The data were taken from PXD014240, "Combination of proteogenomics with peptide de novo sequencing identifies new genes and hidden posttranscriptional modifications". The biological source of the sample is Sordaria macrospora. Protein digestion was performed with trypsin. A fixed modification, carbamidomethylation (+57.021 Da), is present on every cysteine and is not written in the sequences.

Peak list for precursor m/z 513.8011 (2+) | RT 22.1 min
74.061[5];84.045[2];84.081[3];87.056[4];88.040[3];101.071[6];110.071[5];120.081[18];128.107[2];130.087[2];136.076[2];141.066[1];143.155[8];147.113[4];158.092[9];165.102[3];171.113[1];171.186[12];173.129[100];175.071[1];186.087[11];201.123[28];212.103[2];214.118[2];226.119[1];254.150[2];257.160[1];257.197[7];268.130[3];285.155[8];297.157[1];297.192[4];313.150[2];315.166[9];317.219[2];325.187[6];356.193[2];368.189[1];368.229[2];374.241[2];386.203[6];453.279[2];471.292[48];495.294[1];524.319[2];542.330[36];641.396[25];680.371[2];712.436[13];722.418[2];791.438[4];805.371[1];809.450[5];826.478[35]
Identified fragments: y1 (147.113), y3 (317.219), y4 (374.241), y5 (471.292), y6 (542.330), y7 (641.396), y8 (712.436), y9 (826.478), b2 (201.123), b3 (315.166), b4 (386.203), y1-NH3 (130.087), y9-NH3 (809.450), b3-H2O (297.157), b4-H2O (368.189), a1 (74.061), a2 (173.129), internal NA-CO (158.092), internal AV (171.113), internal NA (186.087), internal PGG (212.103), internal VN (214.118), internal APG (226.119), internal VNA (285.155), internal VAPG (325.187), internal NAVA (356.193), K-NH3 immonium (84.081), N immonium (87.056)
Peptide: TVNAVAPGGIK [0.99]
Modified residues: none
Elemental formula: C45H79N13O14
Monoisotopic mass: 1025.5869 Da
Precursor error: +0.7 ppm
Explained intensity: 79%
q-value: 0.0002
Stretches of unproven order: T1-V2, G9-I10